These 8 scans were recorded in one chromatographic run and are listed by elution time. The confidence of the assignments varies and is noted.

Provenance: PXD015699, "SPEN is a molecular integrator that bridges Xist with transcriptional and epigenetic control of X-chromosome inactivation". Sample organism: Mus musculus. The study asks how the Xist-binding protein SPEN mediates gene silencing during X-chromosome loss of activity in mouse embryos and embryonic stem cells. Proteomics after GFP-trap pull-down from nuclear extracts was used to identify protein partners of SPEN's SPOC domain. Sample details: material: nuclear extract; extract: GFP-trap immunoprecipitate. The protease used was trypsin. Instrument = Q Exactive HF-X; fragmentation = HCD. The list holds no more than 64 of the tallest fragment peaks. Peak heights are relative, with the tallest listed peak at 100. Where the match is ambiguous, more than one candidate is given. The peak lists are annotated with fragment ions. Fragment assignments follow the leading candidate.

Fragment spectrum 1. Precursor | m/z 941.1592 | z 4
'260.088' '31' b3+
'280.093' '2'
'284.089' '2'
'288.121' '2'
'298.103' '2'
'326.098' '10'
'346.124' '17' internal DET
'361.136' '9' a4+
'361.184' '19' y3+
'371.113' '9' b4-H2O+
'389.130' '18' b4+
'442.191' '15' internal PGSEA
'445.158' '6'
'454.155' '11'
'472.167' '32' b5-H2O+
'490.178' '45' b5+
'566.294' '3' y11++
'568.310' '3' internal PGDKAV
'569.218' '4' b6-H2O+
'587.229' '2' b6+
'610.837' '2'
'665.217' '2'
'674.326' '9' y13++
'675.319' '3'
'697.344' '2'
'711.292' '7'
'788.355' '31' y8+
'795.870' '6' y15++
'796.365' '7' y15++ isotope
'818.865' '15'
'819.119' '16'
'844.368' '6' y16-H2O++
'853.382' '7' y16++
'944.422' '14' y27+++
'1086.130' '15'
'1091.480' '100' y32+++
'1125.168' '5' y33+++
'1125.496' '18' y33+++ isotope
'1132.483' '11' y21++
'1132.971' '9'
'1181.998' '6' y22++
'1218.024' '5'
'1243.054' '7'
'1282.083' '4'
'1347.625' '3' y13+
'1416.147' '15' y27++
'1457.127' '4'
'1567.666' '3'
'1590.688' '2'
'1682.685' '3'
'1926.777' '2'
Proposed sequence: SGDETPGSEAPGDKAVEEQGDDQDSEKSKPAGSDGER
Reliability: probable
Modifications: none
Bond coverage: 13 of 36
Protein match: Heterogeneous nuclear ribonucleoprotein U-like protein 2 (Hnrnpul2, Q00PI9)
Organism: Mus musculus
Order taken from the database: S1-D3, G7-A10, P11-A15, E17-D21, Q23-D24, S25-E26, K27-K29, P30-D34, G35-R37

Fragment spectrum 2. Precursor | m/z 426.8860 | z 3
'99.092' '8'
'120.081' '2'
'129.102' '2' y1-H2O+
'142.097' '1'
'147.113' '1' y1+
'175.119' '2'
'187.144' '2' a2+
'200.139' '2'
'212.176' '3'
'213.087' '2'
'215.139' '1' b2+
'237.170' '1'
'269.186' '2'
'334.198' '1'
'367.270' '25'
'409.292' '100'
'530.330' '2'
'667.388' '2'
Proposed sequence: ITPDMTLQTMK
Reliability: possible

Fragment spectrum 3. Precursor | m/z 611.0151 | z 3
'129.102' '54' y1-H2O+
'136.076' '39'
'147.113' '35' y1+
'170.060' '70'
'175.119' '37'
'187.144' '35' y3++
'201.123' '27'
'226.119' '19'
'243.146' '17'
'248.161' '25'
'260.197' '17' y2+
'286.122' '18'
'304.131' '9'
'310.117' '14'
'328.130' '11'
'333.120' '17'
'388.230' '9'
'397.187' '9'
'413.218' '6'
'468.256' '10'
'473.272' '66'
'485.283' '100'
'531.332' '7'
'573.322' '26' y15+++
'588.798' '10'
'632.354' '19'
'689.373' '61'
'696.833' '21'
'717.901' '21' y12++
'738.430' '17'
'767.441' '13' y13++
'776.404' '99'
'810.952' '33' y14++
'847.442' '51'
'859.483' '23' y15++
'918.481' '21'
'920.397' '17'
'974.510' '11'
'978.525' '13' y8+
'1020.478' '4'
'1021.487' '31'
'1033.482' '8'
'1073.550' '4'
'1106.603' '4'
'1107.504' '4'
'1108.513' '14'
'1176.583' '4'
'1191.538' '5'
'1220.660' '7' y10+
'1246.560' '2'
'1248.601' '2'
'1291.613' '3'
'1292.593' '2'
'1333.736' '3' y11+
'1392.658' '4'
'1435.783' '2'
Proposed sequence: IPSVTLNKDSQFQIIK
Reliability: confident
Modifications: none
Bond coverage: 10 of 15
Protein match: U11/U12 small nuclear ribonucleoprotein 48 kDa protein (Snrnp48, Q9D361)
Organism: Mus musculus
Order taken from the database: N7-K8, D9-Q13

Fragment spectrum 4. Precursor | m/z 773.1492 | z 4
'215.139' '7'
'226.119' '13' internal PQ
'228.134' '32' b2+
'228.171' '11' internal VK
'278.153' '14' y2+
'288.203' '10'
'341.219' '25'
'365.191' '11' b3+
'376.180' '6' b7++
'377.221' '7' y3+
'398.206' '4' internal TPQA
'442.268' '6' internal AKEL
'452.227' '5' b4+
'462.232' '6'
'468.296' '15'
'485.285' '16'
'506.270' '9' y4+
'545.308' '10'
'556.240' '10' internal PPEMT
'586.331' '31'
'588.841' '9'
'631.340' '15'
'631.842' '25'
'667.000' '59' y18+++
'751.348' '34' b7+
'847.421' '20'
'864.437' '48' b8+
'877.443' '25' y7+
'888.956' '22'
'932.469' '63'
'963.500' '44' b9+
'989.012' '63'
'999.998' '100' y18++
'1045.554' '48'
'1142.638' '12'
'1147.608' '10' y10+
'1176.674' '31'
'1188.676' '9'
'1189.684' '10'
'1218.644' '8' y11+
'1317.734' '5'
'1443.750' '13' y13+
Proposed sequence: INHSNNAIVKPPEMTPQAAAKELEEVMK
Reliability: confident
Modifications: none
Bond coverage: 14 of 27
Protein match: Splicing regulatory glutamine/lysine-rich protein 1 (Srek1, Q8BZX4)
Organism: Mus musculus
Order taken from the database: I1-N2, N5-A7, P11-T15, P16-Q17, A19-K21, E22-E24, M27-K28

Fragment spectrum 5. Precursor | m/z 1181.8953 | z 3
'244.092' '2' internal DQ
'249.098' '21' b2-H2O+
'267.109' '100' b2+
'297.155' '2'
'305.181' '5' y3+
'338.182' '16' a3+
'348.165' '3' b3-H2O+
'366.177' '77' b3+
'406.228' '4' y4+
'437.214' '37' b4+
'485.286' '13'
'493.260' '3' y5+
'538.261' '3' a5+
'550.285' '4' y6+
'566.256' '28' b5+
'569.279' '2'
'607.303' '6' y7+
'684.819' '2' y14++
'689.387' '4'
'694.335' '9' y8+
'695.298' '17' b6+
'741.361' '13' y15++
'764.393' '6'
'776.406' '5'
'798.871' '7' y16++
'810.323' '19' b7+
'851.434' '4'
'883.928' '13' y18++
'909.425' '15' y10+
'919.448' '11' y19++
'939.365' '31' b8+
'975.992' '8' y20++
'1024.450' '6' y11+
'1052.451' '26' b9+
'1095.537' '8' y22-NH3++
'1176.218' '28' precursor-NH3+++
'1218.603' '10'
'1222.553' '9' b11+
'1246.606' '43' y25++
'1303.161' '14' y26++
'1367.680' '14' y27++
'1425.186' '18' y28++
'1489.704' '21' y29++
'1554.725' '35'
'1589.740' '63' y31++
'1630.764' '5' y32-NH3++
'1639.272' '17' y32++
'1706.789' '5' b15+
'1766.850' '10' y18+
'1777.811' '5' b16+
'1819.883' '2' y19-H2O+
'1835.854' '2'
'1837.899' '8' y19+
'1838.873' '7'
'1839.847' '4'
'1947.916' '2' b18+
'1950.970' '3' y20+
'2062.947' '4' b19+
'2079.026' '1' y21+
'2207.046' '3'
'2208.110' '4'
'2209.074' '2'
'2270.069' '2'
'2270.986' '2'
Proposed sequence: [Acetyl]-SHVAEEDELGLDQQLAGLDLTSRDSQSGGSTASK
Reliability: confident
Modifications: acetylation on the N-terminus
Bond coverage: 24 of 33
Protein match: Putative ATP-dependent RNA helicase Pl10 (D1Pas1, P16381)
Organism: Mus musculus
Order taken from the database: S1-H2, G10-L11, D12-Q13, G17-L18, T21-R23, S25-Q26, A32-K34

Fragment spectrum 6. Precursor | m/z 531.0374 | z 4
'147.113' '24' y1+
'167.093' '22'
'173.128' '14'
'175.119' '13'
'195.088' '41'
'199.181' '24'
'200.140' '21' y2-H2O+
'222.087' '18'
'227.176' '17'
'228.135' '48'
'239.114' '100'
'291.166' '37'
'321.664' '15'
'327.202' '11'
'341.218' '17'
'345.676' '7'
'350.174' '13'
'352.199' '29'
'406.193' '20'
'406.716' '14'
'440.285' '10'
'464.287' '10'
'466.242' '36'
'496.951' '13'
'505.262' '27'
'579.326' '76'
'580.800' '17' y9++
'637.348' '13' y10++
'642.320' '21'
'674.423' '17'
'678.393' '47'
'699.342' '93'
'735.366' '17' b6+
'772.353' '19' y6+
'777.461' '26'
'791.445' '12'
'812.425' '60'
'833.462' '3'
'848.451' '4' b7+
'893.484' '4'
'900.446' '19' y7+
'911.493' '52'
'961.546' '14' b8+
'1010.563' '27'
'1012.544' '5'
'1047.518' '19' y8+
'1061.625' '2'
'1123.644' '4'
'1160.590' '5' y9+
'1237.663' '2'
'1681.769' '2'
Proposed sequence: YKDTNLLILFKEDYFAK
Reliability: probable
Modifications: none
Bond coverage: 7 of 16
Protein match: Lupus La protein homolog (Ssb, P32067)
Organism: Mus musculus
Order taken from the database: Y1-L6, E12-A16

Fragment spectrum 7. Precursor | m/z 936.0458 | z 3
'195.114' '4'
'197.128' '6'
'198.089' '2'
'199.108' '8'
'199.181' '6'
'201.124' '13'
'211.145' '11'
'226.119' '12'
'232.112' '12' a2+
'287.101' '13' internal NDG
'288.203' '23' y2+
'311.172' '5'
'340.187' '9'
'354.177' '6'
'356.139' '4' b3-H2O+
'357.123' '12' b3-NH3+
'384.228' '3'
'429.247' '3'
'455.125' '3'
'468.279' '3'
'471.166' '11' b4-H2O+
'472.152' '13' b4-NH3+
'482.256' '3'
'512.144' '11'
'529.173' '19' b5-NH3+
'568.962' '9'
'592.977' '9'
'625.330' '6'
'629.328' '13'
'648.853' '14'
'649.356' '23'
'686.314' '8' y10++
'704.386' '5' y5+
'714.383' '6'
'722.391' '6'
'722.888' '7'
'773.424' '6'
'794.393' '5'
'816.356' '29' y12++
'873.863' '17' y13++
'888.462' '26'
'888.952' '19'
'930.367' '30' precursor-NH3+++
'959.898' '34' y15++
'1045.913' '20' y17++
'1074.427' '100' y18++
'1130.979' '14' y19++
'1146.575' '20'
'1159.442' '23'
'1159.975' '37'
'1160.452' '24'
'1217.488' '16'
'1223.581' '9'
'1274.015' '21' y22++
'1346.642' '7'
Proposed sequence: QMNDGLGGDGDDMEMFMEEMREIR
Reliability: probable
Modifications: none
Bond coverage: 10 of 23
Protein match: Protein BEX3 (Bex3, Q9WTZ9)
Organism: Mus musculus
Order taken from the database: Q1-M2, N3-G5, G8-D9, G10-D11, M13-E14, M15-E19, M20-E22, I23-R24

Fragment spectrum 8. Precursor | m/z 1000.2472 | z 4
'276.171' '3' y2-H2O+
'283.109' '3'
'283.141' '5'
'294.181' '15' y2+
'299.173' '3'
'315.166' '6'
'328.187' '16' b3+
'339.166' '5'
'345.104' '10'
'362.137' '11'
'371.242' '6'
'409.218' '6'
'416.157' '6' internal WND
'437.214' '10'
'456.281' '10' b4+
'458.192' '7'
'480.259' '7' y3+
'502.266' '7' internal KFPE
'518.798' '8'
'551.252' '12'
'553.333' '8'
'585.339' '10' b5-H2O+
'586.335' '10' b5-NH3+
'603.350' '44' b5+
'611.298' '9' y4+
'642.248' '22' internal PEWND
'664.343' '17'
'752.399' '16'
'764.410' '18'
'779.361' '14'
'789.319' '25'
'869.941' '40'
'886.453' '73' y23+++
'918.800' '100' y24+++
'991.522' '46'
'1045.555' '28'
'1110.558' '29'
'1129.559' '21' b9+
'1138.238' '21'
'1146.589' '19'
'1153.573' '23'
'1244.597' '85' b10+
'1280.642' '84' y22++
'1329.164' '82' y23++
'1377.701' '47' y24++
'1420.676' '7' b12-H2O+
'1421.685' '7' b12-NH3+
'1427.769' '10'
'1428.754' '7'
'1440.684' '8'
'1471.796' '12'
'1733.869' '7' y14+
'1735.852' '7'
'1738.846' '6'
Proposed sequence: DVIKFPEWNDPPPGTSQENIPVRPIVMNSEMWFK
Reliability: probable
Modifications: none
Bond coverage: 11 of 33
Protein match: DEP domain-containing protein 1B (Depdc1b, Q8BH88)
Organism: Mus musculus
Order taken from the database: D1-I3, P6-N9, P13-I20, P21-E30, F33-K34